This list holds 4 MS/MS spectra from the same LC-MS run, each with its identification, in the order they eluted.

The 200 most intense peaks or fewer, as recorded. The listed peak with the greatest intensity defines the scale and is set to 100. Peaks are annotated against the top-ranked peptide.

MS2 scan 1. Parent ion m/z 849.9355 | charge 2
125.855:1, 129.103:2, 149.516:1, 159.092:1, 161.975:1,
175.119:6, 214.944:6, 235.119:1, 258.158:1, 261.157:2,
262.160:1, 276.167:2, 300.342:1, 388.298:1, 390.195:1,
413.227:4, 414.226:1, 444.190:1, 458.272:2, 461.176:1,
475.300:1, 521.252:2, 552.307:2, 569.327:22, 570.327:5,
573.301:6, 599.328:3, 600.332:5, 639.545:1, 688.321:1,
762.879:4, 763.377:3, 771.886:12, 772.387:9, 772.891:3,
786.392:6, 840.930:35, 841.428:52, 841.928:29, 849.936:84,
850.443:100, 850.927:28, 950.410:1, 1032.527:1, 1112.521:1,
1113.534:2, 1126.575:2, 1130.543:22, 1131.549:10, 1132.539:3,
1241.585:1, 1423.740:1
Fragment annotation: 175.119 y1, 276.167 y2, 569.327 y4, 1126.575 y9, 458.272 b4, 573.301 b5, 1130.543 b10, 762.879 b13²⁺, 258.158 y2-H2O, 840.930 prec-H2O²⁺, 841.428 prec-NH3²⁺, 849.936 prec²⁺, 570.327 y4 iso1, 763.377 b13²⁺ iso1, 841.928 prec-NH3²⁺ iso1, 850.443 prec²⁺ iso1, 1131.549 b10 iso1
Match: STLRDQINSDHRTR
Confidence in the match: highly likely
Monoisotopic mass: 1697.8557 Da
Intensity explained: 78%
Backbone bonds with an ion: 5 of 13
Precursor neutral mass: 1697.856 Da
Residues whose order the peaks leave open: S1-R4, Q6-D10, H11-R12

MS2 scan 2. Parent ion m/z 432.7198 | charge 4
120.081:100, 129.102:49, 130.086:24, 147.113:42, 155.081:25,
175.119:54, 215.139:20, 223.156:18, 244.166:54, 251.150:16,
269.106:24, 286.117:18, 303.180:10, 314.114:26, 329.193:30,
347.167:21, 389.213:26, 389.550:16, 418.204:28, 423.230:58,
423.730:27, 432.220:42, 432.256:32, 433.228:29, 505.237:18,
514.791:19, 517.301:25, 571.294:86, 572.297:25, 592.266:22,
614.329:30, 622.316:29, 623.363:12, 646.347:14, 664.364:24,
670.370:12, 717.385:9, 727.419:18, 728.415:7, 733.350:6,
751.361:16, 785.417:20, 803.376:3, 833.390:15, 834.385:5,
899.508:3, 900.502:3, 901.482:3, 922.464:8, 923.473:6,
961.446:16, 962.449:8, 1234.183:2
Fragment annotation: 175.119 y1, 329.193 y3, 571.294 y6, 833.390 b8, 961.446 b10, 120.081 Imm-F, 572.297 y6 iso1, 834.385 b8 iso1, 962.449 b10 iso1
Match: TERFGQGGAGPVGGQGPR
Confidence in the match: highly likely
Monoisotopic mass: 1726.8499 Da
Intensity explained: 27%
Backbone bonds with an ion: 5 of 17
Precursor neutral mass: 1726.850 Da
Residues whose order the peaks leave open: T1-G8, A9-G10, P11-V12, G13-Q15, G16-P17

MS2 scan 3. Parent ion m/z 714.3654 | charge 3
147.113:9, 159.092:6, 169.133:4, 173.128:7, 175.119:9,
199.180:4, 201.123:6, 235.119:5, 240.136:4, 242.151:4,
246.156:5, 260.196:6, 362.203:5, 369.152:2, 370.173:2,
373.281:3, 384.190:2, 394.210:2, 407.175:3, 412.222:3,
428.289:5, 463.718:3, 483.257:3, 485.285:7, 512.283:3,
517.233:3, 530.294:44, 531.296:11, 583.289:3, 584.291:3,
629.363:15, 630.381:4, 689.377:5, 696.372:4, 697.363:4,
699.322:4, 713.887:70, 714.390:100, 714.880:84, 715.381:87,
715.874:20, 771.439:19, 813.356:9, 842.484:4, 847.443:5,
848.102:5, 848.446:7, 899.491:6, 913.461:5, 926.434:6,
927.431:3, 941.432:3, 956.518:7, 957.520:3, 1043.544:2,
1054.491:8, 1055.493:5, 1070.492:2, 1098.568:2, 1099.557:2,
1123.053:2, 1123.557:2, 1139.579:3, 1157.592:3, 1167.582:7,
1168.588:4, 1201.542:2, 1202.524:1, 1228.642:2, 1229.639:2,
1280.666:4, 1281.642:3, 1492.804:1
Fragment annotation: 147.113 y1, 362.203 y4, 530.294 y6, 629.363 y7, 771.439 y9, 842.484 y10, 899.491 y11, 956.518 y12, 1043.544 y13, 1157.592 y15, 1228.642 y16, 201.123 b2, 913.461 b10, 512.283 y6-H2O, 1139.579 y15-H2O, 847.443 y21-H2O²⁺, 412.222 b5-H2O, 483.257 b6-H2O, 699.322 b8-H2O, 1167.582 b14-H2O, 173.128 a2, 240.136 int PAA, 242.151 int AAV, 384.190 int PAAGS, 531.296 y6 iso1, 957.520 y12 iso1, 1168.588 b14-H2O iso1, 1229.639 y16 iso1
Match: LSASAAESPVAGGSGGAAAVPAAGSK
Confidence in the match: highly likely
Monoisotopic mass: 2140.0760 Da
Intensity explained: 27%
Backbone bonds with an ion: 12 of 25
Precursor neutral mass: 2140.074 Da
Residues whose order the peaks leave open: L1-S2, A3-V10, P21-A22, A23-S25

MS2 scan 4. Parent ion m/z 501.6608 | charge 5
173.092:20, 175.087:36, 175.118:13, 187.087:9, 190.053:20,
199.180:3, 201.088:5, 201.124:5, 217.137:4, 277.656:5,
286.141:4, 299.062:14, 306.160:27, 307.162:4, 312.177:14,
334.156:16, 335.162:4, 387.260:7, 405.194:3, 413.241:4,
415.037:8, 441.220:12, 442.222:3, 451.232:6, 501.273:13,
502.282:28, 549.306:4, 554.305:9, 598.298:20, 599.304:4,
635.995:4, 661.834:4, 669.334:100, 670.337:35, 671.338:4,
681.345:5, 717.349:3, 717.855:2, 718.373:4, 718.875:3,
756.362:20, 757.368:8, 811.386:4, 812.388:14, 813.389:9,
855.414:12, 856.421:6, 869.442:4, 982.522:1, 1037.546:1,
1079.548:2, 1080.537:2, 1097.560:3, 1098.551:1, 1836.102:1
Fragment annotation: 175.118 y1, 312.177 y2, 441.220 y3, 554.305 y4, 277.656 y4²⁺, 669.334 y5, 756.362 y6, 869.442 y7, 982.522 y8, 1097.560 y9, 635.995 y16³⁺, 201.088 b2, 1079.548 y9-H2O, 1080.537 y9-NH3, 173.092 a2, 201.124 int SL, 286.141 int GDL, 442.222 y3 iso1, 670.337 y5 iso1, 671.338 y5 iso2, 757.368 y6 iso1
Match: AEGDLIHQSQSLKDLISDLEHR
Confidence in the match: almost certain
Monoisotopic mass: 2503.2667 Da
Intensity explained: 47%
Backbone bonds with an ion: 11 of 21
Precursor neutral mass: 2503.268 Da
Residues whose order the peaks leave open: A1-E2, G3-I6, H7-K13

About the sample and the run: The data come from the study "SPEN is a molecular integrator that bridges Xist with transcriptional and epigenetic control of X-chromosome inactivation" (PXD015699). This one is from Mus musculus. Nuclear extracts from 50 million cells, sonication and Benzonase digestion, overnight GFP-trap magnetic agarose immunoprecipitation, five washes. Proteolysis was carried out with trypsin. MS instrument: Q Exactive HF-X | fragmentation: HCD.